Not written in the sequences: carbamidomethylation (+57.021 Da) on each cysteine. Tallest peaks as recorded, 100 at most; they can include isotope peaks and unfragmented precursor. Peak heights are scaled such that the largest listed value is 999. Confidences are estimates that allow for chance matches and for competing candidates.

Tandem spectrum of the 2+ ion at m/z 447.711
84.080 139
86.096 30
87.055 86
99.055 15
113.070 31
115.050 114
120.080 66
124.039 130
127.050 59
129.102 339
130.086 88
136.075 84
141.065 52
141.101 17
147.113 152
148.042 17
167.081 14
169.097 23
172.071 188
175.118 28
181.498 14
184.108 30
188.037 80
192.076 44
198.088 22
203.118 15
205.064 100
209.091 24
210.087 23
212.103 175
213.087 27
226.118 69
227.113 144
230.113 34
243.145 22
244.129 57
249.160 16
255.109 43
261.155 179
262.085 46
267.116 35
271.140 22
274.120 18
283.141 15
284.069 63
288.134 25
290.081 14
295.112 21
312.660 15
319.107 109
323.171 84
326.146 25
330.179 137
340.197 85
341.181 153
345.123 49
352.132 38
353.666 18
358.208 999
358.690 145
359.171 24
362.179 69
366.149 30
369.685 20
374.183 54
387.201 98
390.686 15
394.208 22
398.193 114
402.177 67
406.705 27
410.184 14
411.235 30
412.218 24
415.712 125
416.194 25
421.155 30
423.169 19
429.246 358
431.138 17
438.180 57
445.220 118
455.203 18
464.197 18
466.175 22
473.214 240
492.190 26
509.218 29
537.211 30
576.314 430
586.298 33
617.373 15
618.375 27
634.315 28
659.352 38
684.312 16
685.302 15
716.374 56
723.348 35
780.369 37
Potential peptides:
- GGGM[Oxidation]FAPNK	0.99
Modifications: oxidation on M4
Share of listed intensity explained: 72%
Backbone bonds with an ion: 7 of 8
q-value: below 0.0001
Protein's organism: Toxoplasma gondii
Order taken from the database: none
Peak assignments:
358.208 → y3
576.314 → y5
429.246 → y4
129.102 → y1-H2O
473.214 → b6-CH4SO
172.071 → b3
261.155 → y2
212.103 → int PN
341.181 → y3-NH3
147.113 → y1
358.690 → y7-CH4SO 2+
84.080 → Imm-K-NH3
330.179 → y6-CH4SO 2+
415.712 → precursor-CH4SO 2+
115.050 → b2
319.107 → b4
205.064 → int GM[Oxidation]
130.086 → y1-NH3
87.055 → a2
340.197 → y3-H2O
362.179 → y6 2+
402.177 → b5-CH4SO
120.080 → Imm-F
438.180 → a5
244.129 → y2-NH3
716.374 → y7-CH4SO
262.085 → int GGM[Oxidation]
255.109 → b4-CH4SO
352.132 → int GM[Oxidation]F
659.352 → y6-CH4SO
780.369 → y7
723.348 → y6
267.116 → int M[Oxidation]F-CO
411.235 → y4-H2O
537.211 → b6
184.108 → int PN-CO
366.149 → int M[Oxidation]FA
509.218 → a6
412.218 → y4-NH3
169.097 → int AP
243.145 → y2-H2O
466.175 → b5
295.112 → int M[Oxidation]F
423.169 → int GM[Oxidation]FA
353.666 → y6-NH3 2+
141.101 → int AP-CO
684.312 → b8-CH4SO
390.686 → y7 2+
283.141 → int APN

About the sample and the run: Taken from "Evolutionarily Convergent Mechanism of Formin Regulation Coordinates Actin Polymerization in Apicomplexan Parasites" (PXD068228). organism=Toxoplasma gondii ME49. Sample details: strain: ME49; extract: in-gel tryptic digest. Proteins were subjected to digestion with trypsin. Data were collected on Orbitrap Eclipse.